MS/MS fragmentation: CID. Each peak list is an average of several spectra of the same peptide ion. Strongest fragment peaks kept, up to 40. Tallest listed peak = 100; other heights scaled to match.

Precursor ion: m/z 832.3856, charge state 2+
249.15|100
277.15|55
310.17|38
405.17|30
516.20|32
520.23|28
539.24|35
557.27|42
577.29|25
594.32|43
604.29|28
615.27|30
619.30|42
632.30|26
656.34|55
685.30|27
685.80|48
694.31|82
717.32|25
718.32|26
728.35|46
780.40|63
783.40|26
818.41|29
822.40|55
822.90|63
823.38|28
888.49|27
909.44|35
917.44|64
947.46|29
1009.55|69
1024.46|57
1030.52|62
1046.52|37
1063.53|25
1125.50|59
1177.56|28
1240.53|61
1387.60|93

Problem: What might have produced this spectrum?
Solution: YIFDTDEWNAVYK (99%)

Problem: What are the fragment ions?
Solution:
a2+ 249.15
b2+ 277.15
y2+ 310.17
b4+ 539.24
y5-NH3+ 577.29
y5+ 594.32
y11-H2O++ 685.30
y11-NH3++ 685.80
y11++ 694.31
y6+ 780.40
p-H2O++ 823.38
y7+ 909.44
y8+ 1024.46
y9+ 1125.50
y10+ 1240.53
y11+ 1387.60

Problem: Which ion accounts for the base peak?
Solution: m/z 249.15 is a2+: the first 2 residues (YI), charge 1+, minus CO.

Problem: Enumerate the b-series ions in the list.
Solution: b2 and b4.

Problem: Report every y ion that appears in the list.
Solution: y2, y5, y6, y7, y8, y9, y10 and y11.

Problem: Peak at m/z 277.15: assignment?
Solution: That's b2+ at m/z 277.15, in other words the first 2 residues (YI), charge 1+.